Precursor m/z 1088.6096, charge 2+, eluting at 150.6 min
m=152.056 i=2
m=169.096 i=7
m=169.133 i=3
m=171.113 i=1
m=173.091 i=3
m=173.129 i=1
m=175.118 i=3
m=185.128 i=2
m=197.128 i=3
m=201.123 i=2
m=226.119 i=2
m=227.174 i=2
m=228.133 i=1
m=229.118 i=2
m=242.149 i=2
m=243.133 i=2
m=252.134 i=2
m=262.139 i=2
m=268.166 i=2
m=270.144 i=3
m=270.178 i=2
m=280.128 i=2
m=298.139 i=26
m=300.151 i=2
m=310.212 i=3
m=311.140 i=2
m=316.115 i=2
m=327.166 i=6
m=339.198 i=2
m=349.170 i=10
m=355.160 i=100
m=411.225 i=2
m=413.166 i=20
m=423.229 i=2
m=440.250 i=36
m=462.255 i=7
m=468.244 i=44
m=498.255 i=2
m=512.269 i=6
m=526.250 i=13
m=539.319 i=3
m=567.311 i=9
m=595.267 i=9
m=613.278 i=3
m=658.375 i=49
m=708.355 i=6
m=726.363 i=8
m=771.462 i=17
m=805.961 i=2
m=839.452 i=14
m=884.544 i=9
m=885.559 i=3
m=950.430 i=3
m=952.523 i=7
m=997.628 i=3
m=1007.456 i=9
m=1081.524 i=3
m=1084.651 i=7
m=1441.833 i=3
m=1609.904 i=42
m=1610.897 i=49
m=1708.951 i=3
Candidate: (-17.03)-QSVGLVPAEDLSLLLPVLSDK [99%]
Chemical formula: C99H166N22O32 | Calculated mass: 2175.2039 Da | Precursor error: +0.4 ppm | Share of listed intensity explained: 84% | Cleavages seen: 12 of 20 | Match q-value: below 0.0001 | From protein: serine-type D-Ala-D-Ala carboxypeptidase (SPO2739, Q5LPW0) | Protein's organism: Ruegeria pomeroyi
Ions assigned: {"262.139": "y2 +DK", "349.170": "y3 +S", "462.255": "y4 +L", "658.375": "y6 +PV", "771.462": "y7 +L", "884.544": "y8 +L", "997.628": "y9 +L", "1084.651": "y10 +S", "1609.904": "y15", "1708.951": "y16 +V", "298.139": "b3 +(-17.03)-QSV", "355.160": "b4 +G", "468.244": "b5 +L", "567.311": "b6 +V", "280.128": "b3-H2O", "270.144": "a3", "327.166": "a4", "440.250": "a5", "539.319": "a6", "169.096": "int. PA", "169.133": "int. VP-CO", "171.113": "int. GL", "173.129": "int. LS-CO", "197.128": "int. VP", "201.123": "int. LS", "227.174": "int. LL", "229.118": "int. DL", "268.166": "int. VPA", "270.178": "int. VGL", "310.212": "int. LVP", "316.115": "int. AED", "413.166": "int. PAED", "512.269": "int. PVLSD", "526.250": "int. PAEDL", "613.278": "int. PAEDLS", "1610.897": "y15 isotope"}

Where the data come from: The study's record names Alteromonas macleodii and Ruegeria pomeroyi DSS-3. Sample conditions: strain: DSS-3; material: cells; medium: glucose + acetate. Enzymatic digestion was performed using trypsin. The mass spectrometer was Orbitrap Fusion.